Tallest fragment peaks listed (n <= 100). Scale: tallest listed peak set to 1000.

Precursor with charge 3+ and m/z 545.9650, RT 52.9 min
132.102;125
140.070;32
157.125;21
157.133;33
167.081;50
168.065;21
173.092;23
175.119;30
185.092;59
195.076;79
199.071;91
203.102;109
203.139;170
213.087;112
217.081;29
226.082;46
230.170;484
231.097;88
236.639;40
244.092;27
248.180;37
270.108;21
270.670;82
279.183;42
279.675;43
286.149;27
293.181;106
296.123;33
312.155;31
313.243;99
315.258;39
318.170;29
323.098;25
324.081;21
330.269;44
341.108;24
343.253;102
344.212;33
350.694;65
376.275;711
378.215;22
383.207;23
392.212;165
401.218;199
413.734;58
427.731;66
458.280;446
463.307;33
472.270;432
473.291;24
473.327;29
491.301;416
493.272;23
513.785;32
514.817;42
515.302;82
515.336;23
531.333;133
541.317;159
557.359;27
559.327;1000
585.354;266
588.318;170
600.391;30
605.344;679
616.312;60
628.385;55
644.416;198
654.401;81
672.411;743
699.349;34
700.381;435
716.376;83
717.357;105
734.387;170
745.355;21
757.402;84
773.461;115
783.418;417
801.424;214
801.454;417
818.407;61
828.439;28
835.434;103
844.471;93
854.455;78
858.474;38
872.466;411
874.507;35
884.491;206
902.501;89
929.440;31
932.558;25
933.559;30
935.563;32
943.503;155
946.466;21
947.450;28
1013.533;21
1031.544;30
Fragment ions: y(1) 376.28, y(2) 491.30, y(3) 605.34, y(4) 734.39, y(5) 835.43, b(1) 343.25, b(2) 458.28, b(3) 559.33, b(4) 672.41, b(5) 801.45, b(6) 902.50, b(7) 1031.54, y(2)-H2O 473.29, y(3)-NH3 588.32, y(4)-H2O 716.38, y(4)-NH3 717.36, y(5)-NH3 818.41, y(6)-H2O 946.47, y(6)-NH3 947.45, b(3)-H2O 541.32, b(4)-H2O 654.40, b(6)-H2O 884.49, b(7)-H2O 1013.53, a(1) 315.26, a(3) 531.33, a(4) 644.42, a(5) 773.46, a(6) 874.51, internal-DT-H2O 199.07, internal-ET-CO 203.10, internal-ET-H2O 213.09, internal-DT 217.08, internal-EN-H2O 226.08, internal-ET 231.10, internal-EN 244.09, whole tag 230.17
ID: [+229.1629]-LDTLETENDK[+229.1629]
Match confidence: very high
Modified residues: a TMT 6/10/11-plex tag on the N-terminus and a TMT 6/10/11-plex tag on K10
Molecular formula: C64[13C]8H120N14[15N]2O26
Theoretical neutral mass: 1634.8769 Da
Precursor error: -2.3 ppm
Bonds covered: 9 of 9
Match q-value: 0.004
Source protein: Uncharacterized protein, isoform D (Dmel\CG18304, M9PCE3)
Protein positions: 866-875
Taxon: Drosophila melanogaster
Observed mass: 1634.873 Da

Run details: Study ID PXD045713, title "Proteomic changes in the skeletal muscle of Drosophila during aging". This one is from Drosophila melanogaster. Conditions of this sample: run type: fraction series; strain: w1118; material: thorax (skeletal muscle), male; mixed conditions: age 1 week and 8 weeks; fraction: 5. Digestion enzyme: trypsin. How were the spectra acquired? On Orbitrap Fusion, using HCD.